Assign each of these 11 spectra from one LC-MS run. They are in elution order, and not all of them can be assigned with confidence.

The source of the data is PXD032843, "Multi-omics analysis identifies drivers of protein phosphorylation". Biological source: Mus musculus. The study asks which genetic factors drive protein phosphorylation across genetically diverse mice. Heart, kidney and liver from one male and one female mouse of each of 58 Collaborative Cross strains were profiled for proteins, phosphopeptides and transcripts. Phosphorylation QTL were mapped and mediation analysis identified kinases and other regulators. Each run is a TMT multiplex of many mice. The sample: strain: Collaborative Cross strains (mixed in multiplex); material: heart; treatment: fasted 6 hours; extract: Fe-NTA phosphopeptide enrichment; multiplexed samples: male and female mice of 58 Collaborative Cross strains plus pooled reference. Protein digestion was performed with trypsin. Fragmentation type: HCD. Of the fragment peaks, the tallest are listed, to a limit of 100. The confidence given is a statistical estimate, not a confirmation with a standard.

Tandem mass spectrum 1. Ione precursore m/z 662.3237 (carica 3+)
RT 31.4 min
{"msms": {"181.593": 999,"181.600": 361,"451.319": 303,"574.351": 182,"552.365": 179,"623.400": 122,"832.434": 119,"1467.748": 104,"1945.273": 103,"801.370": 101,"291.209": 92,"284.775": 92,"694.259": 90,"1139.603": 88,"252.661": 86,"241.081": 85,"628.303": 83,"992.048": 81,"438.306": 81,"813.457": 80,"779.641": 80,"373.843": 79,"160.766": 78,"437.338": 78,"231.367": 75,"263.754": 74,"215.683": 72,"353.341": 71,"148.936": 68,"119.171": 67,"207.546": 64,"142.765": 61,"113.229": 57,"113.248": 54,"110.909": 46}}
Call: [TMTpro]-S[Phospho]TVEESSEEATK[TMTpro], probability 50%; alternatively [TMTpro]-ST[Phospho]VEESSEEATK[TMTpro], probability 45%
The site of the modification is ambiguous.
Neutral mass: 1983.949 Da
Assignments, taking the likeliest candidate: y1 = 451.319, y2 = 552.365, b3-H3PO4 = 574.351, y3 = 623.400, b4 = 801.370, b5-H3PO4 = 832.434

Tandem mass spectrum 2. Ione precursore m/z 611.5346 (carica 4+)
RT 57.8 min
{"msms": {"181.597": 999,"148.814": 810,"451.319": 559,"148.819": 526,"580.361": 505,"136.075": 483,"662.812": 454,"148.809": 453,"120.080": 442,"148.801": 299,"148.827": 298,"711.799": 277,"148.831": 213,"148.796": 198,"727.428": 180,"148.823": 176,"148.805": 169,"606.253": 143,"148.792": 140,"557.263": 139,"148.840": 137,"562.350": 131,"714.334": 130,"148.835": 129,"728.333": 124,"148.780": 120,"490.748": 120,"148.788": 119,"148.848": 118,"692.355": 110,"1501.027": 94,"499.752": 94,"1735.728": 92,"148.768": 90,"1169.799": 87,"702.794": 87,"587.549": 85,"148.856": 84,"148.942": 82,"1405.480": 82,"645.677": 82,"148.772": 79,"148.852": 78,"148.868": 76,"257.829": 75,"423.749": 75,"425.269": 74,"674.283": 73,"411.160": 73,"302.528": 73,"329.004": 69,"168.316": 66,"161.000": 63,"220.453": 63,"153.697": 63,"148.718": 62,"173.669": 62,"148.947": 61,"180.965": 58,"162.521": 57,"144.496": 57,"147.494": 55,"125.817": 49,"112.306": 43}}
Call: [TMTpro]-RHS[Phospho]DTDDGPGMYFEK[TMTpro], probability 55%; alternatively [TMTpro]-RHSDT[Phospho]DDGPGMYFEK[TMTpro], probability 45%
The site of the modification is ambiguous.
Neutral mass: 2442.109 Da
Assignments, taking the likeliest candidate: immonium F = 120.080, immonium Y = 136.075, y1 = 451.319, b6-H3PO4++ = 499.752, b7-H3PO4++ = 557.263, y2-H2O = 562.350, y2 = 580.361, b7++ = 606.253, b10-H3PO4++ = 662.812, b9-H2O++ = 674.283, b10-H2O++ = 702.794, b10++ = 711.799, y3 = 727.428, b11-H3PO4++ = 728.333

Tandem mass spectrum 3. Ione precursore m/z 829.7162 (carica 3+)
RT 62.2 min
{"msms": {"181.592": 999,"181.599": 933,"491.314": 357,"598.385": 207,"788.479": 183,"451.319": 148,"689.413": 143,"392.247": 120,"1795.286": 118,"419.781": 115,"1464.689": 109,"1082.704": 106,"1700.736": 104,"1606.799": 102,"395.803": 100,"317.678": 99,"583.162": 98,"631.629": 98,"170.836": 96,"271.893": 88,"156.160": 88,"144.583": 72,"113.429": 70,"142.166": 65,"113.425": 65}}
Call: [TMTpro]-SVPTVDS[Phospho]GNEDDDSSFK[TMTpro], probability 40%; alternatively [TMTpro]-SVPTVDSGNEDDDSS[Phospho]FK[TMTpro], probability 25%; alternatively [TMTpro]-SVPTVDSGNEDDDS[Phospho]SFK[TMTpro], probability 20%
The site of the modification is ambiguous.
Neutral mass: 2486.127 Da
Assignments, taking the likeliest candidate: b1 = 392.247, y1 = 451.319, b2 = 491.314, y2 = 598.385, b4 = 689.413, b5 = 788.479

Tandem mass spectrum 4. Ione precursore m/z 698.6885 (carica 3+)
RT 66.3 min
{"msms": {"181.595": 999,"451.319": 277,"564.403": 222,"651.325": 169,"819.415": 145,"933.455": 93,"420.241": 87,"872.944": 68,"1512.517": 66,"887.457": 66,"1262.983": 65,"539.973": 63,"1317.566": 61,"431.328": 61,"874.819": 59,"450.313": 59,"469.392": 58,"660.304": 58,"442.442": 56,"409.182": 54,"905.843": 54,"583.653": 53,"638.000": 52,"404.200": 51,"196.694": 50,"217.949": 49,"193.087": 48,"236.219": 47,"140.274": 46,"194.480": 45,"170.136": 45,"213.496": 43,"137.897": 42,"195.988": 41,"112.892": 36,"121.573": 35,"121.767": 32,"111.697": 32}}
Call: [TMTpro]-DSSGPANS[Phospho]TTDLLK[TMTpro], probability 35%; alternatively [TMTpro]-DSSGPANSTT[Phospho]DLLK[TMTpro], probability 30%; alternatively [TMTpro]-DSSGPANST[Phospho]TDLLK[TMTpro], probability 25%
The site of the modification is ambiguous.
Neutral mass: 2093.044 Da
Assignments, taking the likeliest candidate: b1 = 420.241, y1 = 451.319, y2 = 564.403, b4 = 651.325, b6 = 819.415, b7 = 933.455

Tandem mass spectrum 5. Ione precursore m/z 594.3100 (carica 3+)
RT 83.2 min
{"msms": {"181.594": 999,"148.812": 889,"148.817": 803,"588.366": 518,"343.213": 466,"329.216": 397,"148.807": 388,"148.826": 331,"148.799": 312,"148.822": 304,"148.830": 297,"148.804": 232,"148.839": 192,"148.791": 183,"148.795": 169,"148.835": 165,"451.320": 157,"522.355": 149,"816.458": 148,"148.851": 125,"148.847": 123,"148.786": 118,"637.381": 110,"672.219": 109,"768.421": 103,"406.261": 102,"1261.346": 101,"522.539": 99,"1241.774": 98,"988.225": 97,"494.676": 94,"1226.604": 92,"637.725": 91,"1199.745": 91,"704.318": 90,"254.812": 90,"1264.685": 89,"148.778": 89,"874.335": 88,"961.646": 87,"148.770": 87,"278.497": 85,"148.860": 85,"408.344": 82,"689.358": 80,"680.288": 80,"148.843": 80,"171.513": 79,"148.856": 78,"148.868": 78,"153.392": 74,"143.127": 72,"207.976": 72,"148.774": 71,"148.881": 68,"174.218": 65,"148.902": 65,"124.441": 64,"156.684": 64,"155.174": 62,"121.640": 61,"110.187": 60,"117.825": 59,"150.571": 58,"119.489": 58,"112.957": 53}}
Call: [TMTpro]-TIS[Phospho]PMVMDAK[TMTpro], probability 90%
Elemental formula: C62[13C]14H132N13[15N]4O24PS2
Intensity explained: 12%
Neutral mass: 1779.908 Da
Order not shown by the fragments: I2-V6
Assignments: b1 = 406.261, y1 = 451.320, y2 = 522.355, b3-H3PO4 = 588.366, y3 = 637.381, y4 = 768.421, b5-H3PO4 = 816.458

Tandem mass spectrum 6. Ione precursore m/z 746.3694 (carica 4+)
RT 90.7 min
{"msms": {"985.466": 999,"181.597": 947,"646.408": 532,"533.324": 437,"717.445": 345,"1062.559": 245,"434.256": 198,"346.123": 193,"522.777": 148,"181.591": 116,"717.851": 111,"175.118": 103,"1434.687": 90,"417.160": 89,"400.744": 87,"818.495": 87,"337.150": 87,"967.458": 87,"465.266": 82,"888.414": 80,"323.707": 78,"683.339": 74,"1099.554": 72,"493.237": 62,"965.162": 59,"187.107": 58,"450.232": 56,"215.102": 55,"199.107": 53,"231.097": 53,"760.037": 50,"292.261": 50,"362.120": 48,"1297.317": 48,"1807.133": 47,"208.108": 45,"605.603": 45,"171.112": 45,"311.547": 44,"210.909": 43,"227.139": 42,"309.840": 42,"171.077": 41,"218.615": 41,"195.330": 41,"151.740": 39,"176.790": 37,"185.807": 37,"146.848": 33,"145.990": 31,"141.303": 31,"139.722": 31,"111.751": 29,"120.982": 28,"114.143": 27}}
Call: [TMTpro]-EVIATEDVASLSS[Phospho]PTLPSSSLSHDR, probability 75%; alternatively [TMTpro]-EVIATEDVASLSSPT[Phospho]LPSSSLSHDR, probability 10%; alternatively none of these, probability 15%
The site of the modification is ambiguous.
Neutral mass: 2981.448 Da
Assignments, taking the likeliest candidate: VA internal = 171.112, y1 = 175.118, DV-CO internal = 187.107, PT internal = 199.107, DV internal = 215.102, TE internal = 231.097, TED internal = 346.123, ATED internal = 417.160, b1 = 434.256, y9++ = 493.237, b2 = 533.324, b3 = 646.408, y13-H3PO4++ = 683.339, b4 = 717.445, b5 = 818.495, y8 = 888.414, y9-H2O = 967.458, y9 = 985.466, b7 = 1062.559

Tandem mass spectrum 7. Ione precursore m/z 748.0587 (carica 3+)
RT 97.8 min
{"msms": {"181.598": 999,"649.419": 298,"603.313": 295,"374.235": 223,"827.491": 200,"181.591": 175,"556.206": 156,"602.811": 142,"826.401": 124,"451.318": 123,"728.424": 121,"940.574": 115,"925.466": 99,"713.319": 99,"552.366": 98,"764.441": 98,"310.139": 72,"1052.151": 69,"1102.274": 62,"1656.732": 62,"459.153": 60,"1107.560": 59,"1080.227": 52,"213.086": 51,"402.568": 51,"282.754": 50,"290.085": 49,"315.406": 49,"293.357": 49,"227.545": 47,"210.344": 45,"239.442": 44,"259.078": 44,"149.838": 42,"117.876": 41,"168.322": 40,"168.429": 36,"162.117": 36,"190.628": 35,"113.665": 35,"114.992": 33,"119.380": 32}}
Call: [TMTpro]-S[Phospho]PSGLVLPPDMDPTK[TMTpro], probability 90%; alternatively [TMTpro]-SPS[Phospho]GLVLPPDMDPTK[TMTpro], probability 10%
The site of the modification is ambiguous.
Elemental formula: C84[13C]14H163N18[15N]4O32PS
Intensity explained: 40%
Neutral mass: 2241.154 Da
Order not shown by the fragments: S1-G4, P9-M11
Assignments, taking the likeliest candidate: PPD internal = 310.139, y1 = 451.318, PDMD internal = 459.153, y2 = 552.366, PPDMD internal = 556.206, y8++ = 602.811, y3 = 649.419, b4 = 713.319, b5-H3PO4 = 728.424, y4 = 764.441, b5 = 826.401, b6-H3PO4 = 827.491, b6 = 925.466, b7-H3PO4 = 940.574, y7 = 1107.560

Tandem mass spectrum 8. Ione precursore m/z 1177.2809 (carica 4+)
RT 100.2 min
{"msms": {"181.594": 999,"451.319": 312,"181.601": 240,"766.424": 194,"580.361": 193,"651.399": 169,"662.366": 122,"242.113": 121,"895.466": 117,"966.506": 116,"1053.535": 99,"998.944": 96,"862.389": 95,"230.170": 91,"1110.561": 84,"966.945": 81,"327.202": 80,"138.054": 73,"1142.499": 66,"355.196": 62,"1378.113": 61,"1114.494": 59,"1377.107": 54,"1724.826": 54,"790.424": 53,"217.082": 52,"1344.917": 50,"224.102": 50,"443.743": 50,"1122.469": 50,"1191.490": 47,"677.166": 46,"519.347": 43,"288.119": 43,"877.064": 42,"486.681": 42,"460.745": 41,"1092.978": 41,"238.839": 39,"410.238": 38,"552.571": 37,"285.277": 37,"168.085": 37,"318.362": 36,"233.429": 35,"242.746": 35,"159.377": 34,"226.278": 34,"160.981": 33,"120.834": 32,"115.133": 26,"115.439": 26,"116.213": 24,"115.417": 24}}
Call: [TMTpro]-LEDQM[Oxidation]QEDREEGS[Phospho]FTEGLSEASLPSGLMEGSAEDAEK[TMTpro], probability 75%; alternatively [TMTpro]-LEDQM[Oxidation]QEDREEGSFT[Phospho]EGLSEASLPSGLMEGSAEDAEK[TMTpro], probability 10%; alternatively none of these, probability 15%
The site of the modification is ambiguous.
Neutral mass: 4705.094 Da
Assignments, taking the likeliest candidate: PSG-H2O internal = 224.102, PSG internal = 242.113, TEG internal = 288.119, LPSG internal = 355.196, y1 = 451.319, a2 = 519.347, y2 = 580.361, y3 = 651.399, b3 = 662.366, y4 = 766.424, b4 = 790.424, b11++ = 862.389, y5 = 895.466, y6 = 966.506, b14-H3PO4++ = 998.944, y7 = 1053.535, y8 = 1110.561, b17-H3PO4++ = 1142.499, b17++ = 1191.490, y14 = 1724.826

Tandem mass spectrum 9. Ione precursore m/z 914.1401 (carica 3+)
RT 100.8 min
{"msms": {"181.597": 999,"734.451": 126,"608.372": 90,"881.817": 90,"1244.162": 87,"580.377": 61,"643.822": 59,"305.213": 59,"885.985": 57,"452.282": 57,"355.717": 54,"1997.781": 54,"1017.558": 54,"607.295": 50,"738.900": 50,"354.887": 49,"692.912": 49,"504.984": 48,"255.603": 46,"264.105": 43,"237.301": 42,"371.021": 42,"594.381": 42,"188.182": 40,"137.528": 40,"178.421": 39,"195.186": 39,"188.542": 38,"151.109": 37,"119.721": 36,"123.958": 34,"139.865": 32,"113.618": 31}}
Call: [TMTpro]-FGVPAEGRS[Phospho]PPPFPGEPWK[TMTpro], probability 60%; alternatively none of these, probability 40%
Neutral mass: 2739.398 Da
Assignments: cleaved tag = 305.213, b1 = 452.282, a3 = 580.377, b3 = 608.372, y3 = 734.451, y6 = 1017.558

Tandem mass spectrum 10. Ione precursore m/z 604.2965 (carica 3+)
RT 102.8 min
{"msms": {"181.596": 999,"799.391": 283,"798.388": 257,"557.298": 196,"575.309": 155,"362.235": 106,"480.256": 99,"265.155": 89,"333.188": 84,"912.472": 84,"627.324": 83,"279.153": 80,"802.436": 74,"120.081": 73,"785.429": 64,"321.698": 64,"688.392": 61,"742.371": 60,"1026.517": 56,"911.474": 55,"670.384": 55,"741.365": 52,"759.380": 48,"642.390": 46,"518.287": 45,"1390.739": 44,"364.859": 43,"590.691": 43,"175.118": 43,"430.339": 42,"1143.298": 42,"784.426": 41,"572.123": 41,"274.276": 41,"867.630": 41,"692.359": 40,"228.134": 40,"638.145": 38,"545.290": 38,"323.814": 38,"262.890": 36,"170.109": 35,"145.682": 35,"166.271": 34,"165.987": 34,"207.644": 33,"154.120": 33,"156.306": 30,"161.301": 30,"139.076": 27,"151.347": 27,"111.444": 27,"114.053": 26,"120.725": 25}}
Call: [TMTpro]-GSS[Phospho]GLNLGNFFASR, probability 60%; alternatively [TMTpro]-GS[Phospho]SGLNLGNFFASR, probability 40%
The site of the modification is ambiguous.
Neutral mass: 1809.868 Da
Assignments, taking the likeliest candidate: immonium F = 120.081, y1 = 175.118, y3 = 333.188, b1 = 362.235, y4 = 480.256, b3-H3PO4 = 518.287, b4-H3PO4 = 575.309, y5 = 627.324, b5-H3PO4 = 688.392, y6 = 741.365, y7 = 798.388, b6-H3PO4 = 802.436, y8 = 911.474

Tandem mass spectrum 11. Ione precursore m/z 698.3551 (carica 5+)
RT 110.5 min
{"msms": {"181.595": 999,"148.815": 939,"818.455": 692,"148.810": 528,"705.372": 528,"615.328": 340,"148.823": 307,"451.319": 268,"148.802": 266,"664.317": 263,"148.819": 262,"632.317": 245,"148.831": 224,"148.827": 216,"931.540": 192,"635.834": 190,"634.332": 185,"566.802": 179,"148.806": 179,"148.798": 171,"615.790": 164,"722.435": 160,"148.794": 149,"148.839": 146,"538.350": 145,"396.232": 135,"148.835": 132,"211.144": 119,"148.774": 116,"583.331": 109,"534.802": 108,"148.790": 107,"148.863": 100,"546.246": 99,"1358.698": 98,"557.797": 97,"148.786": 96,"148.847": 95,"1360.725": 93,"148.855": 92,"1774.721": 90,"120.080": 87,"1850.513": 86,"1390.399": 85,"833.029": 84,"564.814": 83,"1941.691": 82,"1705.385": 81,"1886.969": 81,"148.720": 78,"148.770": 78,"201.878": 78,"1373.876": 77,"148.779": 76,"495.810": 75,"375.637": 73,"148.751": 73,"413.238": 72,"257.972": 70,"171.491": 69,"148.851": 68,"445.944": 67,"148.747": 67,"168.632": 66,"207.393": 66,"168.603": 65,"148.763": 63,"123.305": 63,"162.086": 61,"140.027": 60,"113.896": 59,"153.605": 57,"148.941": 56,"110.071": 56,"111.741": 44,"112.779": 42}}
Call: [TMTpro]-EAEALLQSMGLTTDSPIVPPPM[Oxidation]S[Phospho]PSSK[TMTpro], probability 90%
Elemental formula: C136[13C]14H250N31[15N]4O52PS2
Intensity explained: 29%
Neutral mass: 3486.739 Da
Order not shown by the fragments: E1-E3, Q7-V18, P20-S23, P24-S25
Assignments: y5-H3PO4++ = 396.232, y1 = 451.319, y2 = 538.350, y8-H3PO4++ = 566.802, y9-H3PO4++ = 615.328, y8++ = 615.790, y9-CH4SO++ = 632.317, b3 = 634.332, y9++ = 664.317, b4 = 705.372, y4 = 722.435, b5 = 818.455, b6 = 931.540